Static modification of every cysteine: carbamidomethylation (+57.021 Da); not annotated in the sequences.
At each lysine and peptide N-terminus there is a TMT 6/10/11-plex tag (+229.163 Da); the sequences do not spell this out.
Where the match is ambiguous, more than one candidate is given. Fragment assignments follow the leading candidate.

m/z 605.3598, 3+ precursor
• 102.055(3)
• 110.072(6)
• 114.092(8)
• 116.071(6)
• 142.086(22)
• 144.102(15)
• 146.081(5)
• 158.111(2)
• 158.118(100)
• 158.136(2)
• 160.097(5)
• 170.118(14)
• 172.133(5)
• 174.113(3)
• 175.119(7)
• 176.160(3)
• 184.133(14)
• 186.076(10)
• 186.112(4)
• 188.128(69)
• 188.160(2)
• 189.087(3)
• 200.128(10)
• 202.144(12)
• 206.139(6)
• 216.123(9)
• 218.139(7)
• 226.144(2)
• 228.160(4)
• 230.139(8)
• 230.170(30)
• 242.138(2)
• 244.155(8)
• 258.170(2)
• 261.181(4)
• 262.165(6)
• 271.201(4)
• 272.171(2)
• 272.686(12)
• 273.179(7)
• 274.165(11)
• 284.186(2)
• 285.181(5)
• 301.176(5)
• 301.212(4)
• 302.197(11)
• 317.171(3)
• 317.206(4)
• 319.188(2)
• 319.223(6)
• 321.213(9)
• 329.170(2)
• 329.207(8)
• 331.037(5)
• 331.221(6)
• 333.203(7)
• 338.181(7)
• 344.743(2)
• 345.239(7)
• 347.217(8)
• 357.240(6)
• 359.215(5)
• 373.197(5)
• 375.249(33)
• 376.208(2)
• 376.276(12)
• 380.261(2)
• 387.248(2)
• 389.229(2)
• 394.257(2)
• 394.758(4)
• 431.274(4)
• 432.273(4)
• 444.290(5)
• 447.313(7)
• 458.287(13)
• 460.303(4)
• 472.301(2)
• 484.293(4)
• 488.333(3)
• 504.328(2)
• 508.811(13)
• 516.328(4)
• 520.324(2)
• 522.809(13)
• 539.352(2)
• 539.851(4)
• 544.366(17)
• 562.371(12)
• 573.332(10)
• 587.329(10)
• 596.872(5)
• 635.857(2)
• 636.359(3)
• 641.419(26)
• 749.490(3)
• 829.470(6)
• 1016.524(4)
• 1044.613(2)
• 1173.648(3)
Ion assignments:
- 376.276: y1 +K
- 447.313: y2 +A
- 544.366: y3 +P
- 272.686: y3++
- 641.419: y4 +P
- 321.213: y4++
- 359.215: b1 +E
- 394.257: b3++ +KA
- 458.287: b4++ +Q
- 1044.613: b5 +E
- 522.809: b5++
- 1173.648: b6 +E
- 587.329: b6++
- 635.857: b7++ +P
- 331.221: a1
- 102.055: imm(E)
- 230.170: tag ion
Top hit: EKAQEEPPAK 0.99
Molecular formula: C72[13C]12H139N16[15N]3O24
Precursor mass error: +1.2 ppm
Matched intensity: 21%
Backbone bonds with an ion: 8 of 9
Species: Mus musculus
Order taken from the database: K2-A3

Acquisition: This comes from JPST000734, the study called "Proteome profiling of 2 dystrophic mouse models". The sample originates from Mus musculus. Recorded for this sample: strain: C57BL/6 background; material: tibialis anterior muscle; health: mixed: healthy and Duchenne muscular dystrophy models; multiplexed genotypes: wild type, mdx, mdx52 (3 mice each); fraction: IEF fraction 68. The proteins were cleaved with trypsin. Run on Q Exactive, fragmented with HCD.